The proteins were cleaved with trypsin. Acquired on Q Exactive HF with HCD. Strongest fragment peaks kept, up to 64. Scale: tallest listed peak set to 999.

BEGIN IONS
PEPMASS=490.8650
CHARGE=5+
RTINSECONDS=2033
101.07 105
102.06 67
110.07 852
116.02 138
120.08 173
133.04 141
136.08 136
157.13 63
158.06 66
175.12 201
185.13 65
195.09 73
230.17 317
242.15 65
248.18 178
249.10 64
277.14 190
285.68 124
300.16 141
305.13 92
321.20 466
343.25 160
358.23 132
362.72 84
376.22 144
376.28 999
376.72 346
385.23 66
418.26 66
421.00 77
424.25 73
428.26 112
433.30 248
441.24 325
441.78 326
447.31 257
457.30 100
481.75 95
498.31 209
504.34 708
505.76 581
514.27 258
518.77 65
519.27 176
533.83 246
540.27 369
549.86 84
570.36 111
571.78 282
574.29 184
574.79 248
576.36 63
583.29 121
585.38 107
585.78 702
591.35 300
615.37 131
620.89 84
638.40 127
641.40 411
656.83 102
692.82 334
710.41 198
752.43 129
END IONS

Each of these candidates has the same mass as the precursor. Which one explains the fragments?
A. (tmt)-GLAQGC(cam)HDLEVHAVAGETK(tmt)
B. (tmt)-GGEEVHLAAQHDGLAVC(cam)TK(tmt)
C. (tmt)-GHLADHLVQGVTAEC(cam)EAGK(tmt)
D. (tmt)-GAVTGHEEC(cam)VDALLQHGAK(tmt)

Answer: D
Number of matched b and y ions: 1 for A, 1 for B, 4 for C and 18 for D.

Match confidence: confident, 99%
Peak assignments:
| m/z | ion |
|---|---|
| 376.28 | y1 |
| 447.31 | y2 |
| 504.34 | y3 |
| 641.40 | y4 |
| 321.20 | y4^2 |
| 385.23 | y5^2 |
| 498.31 | y7^2 |
| 533.83 | y8^2 |
| 591.35 | y9^2 |
| 358.23 | b2 |
| 457.30 | b3 |
| 615.37 | b5 |
| 752.43 | b6 |
| 376.72 | b6^2 |
| 441.24 | b7^2 |
| 505.76 | b8^2 |
| 585.78 | b9^2 |
| 692.82 | b11^2 |
| 157.13 | internal-AL-CO |
| 185.13 | internal-AL |
| 195.09 | internal-GH |
| 242.15 | internal-LQ |
| 300.16 | internal-DAL |
| 101.07 | imm(Q) |
| 102.06 | imm(E) |
| 110.07 | imm(H) |
| 133.04 | imm(C(cam)) |
| 230.17 | whole tag |